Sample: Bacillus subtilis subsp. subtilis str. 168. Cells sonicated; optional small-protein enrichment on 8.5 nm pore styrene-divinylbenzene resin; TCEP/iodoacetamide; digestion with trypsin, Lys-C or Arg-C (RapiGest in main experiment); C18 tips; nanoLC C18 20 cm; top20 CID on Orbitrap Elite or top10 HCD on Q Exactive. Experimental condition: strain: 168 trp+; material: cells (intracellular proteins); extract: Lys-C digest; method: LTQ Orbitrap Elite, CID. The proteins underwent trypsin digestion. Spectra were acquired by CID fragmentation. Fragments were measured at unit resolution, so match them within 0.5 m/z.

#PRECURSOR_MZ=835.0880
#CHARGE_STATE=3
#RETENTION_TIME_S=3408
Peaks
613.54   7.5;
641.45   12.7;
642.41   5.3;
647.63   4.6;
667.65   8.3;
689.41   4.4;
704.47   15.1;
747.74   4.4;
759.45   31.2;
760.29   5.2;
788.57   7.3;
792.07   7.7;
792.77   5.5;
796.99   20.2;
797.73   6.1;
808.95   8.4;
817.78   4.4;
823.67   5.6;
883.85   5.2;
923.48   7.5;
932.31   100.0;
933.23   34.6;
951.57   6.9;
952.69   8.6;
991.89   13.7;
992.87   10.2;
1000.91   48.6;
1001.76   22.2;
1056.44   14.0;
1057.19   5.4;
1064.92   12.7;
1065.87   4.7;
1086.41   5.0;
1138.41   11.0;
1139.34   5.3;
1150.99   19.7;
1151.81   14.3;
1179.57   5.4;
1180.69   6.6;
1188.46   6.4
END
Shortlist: {"DLFQHPTIEELTQYVERAEGK": "secure, 99%"}
Molecular formula: C111H171N29O37
Precursor mass error: +1.2 ppm
Observed mass: 2502.242 Da
Fragment assignments: 641.45 b5, 642.41 b5 M+1, 647.63 y11^2, 667.65 y17^3, 689.41 y6, 759.45 y19^3, 788.57 y7, 796.99 y20^3, 932.31 y16^2, 951.57 y8, 952.69 b8, 1000.91 y17^2, 1064.92 y18^2, 1086.41 b18^2, 1138.41 y19^2, 1150.99 b19^2, 1180.69 y10